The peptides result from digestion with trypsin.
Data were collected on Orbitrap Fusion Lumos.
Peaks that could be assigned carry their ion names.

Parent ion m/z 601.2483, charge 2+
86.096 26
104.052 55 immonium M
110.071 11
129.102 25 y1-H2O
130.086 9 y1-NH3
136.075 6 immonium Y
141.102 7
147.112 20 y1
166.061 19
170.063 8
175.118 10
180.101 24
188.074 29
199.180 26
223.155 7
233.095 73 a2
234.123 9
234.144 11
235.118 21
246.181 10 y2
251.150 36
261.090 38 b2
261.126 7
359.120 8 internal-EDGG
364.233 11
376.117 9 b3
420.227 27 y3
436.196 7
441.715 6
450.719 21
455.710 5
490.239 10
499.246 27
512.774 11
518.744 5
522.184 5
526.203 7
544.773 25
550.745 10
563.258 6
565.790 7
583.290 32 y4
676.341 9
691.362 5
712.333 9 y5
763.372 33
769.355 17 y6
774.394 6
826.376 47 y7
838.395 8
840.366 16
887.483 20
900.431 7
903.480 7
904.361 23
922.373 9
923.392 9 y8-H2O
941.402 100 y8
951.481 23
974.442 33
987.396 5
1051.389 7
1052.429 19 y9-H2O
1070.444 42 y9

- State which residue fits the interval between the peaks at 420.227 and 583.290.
  Here the gap is 163.063, a match for tyrosine (Y) with its residue mass of 163.063.

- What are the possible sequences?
  MEDGGEYC[Propionamide]VK - fairly high, 90%

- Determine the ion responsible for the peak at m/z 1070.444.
  m/z 1070.444 is labelled y9, which refers to the last 9 residues (EDGGEYCVK), charge 1+.